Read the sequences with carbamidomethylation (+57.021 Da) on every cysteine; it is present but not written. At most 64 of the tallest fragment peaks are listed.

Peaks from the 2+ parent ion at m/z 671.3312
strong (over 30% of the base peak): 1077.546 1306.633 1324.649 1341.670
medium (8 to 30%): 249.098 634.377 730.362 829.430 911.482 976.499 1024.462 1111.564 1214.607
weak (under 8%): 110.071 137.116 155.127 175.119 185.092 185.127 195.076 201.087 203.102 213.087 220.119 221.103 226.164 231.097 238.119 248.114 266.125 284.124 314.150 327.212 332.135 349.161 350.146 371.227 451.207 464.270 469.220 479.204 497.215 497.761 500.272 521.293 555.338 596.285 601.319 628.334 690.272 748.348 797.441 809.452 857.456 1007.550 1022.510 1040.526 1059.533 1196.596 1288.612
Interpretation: ETAENYLGHTAK[+8.0142]
Reliability: 0.99
Alternatives: none
Formula: C51[13C]6H88N14[15N]2O21
Calculated monoisotopic mass: 1340.6452 Da
Share of listed intensity explained: 19%
Cleavages seen: 10 of 11
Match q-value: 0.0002
Protein: Stress-70 protein, mitochondrial (HSPA9, P38646)
Location: 176-187
Protein's organism: Homo sapiens
Observed mass: 1340.648 Da
Order not shown by the fragments: E1-T2
Explained peaks:
- y1, 155.127
- y2, 226.164
- y3, 327.212
- y4, 464.270
- y5, 521.293
- y6, 634.377
- y7, 797.441
- y8, 911.482
- y9, 1040.526
- y10, 1111.564
- b2, 231.097
- y1-H2O, 137.116
- y9-H2O, 1022.510
- b2-H2O, 213.087
- b3-H2O, 284.124
- b6-H2O, 690.272
- a2, 203.102
- Imm-H, 110.071

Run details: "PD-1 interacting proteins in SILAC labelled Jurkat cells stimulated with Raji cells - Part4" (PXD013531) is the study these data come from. The sample derives from Homo sapiens. Sample details: strain: Jurkat T cells with heavy-labelled Raji B cells; material: PD-1-OST affinity-purified complexes from cell lysate; extract: Strep-Tactin affinity purification. Protein digestion was performed with trypsin. Mass spectrometer: Orbitrap Fusion Lumos. Multiply charged fragments may be listed at their singly charged m/z, since the data were charge-deconvoluted.